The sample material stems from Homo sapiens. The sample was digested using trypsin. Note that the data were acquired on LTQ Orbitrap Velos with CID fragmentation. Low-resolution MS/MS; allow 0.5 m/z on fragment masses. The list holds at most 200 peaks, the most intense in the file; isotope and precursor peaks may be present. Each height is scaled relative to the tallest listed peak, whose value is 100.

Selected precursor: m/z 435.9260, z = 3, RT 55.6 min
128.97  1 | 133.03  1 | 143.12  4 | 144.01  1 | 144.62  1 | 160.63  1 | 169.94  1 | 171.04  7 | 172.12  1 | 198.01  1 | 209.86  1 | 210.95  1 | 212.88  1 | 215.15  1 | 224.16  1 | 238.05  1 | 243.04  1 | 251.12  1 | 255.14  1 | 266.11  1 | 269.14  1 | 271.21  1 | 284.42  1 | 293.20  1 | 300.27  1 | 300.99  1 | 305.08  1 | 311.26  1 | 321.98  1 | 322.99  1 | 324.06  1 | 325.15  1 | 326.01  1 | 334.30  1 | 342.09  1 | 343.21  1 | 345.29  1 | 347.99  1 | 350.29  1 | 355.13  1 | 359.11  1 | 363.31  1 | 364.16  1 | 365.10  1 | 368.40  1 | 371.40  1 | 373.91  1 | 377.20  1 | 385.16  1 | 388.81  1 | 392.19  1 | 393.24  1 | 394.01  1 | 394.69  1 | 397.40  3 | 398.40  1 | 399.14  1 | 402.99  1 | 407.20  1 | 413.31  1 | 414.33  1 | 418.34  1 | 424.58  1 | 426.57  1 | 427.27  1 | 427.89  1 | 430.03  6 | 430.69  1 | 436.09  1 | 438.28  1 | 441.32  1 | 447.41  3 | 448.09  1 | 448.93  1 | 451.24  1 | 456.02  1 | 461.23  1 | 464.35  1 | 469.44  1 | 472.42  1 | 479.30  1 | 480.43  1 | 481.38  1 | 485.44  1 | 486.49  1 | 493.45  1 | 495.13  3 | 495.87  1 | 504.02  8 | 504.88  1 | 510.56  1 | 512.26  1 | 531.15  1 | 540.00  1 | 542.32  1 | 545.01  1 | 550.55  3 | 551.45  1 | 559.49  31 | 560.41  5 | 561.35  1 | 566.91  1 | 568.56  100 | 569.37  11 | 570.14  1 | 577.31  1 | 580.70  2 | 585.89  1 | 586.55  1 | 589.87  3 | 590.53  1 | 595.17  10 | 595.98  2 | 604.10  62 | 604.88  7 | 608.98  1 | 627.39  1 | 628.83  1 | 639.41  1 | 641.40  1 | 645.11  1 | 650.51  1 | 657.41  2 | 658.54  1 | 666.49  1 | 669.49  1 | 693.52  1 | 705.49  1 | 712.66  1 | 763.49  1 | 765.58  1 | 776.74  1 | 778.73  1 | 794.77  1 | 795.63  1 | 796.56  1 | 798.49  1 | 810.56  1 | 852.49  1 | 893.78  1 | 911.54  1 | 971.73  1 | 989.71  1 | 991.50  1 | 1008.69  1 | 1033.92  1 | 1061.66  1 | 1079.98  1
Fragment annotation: 397.40 is y3, 447.41 is y7++, 504.02 is y8++, 568.56 is y9++, 604.10 is y10++, 171.04 is b2, 580.70 is b10++, 559.49 is y9-H2O++, 595.17 is y10-H2O++, 143.12 is a2, 430.03 is parent-H2O+++, 398.40 is y3 isotope
Call: VAELVHFLLHK
Chance of being right: 99%
Competing matches: none
PTMs: none
Formula: C63H100N16O14
Monoisotopic mass: 1304.7605 Da
Error: -3.3 ppm
Intensity explained: 75%
Bonds covered: 6 of 10
Protein: Melanoma-associated antigen 9 (MAGEA9, P43362)
Residues: 112-122
Organism: Homo sapiens
Precursor neutral mass: 1304.756 Da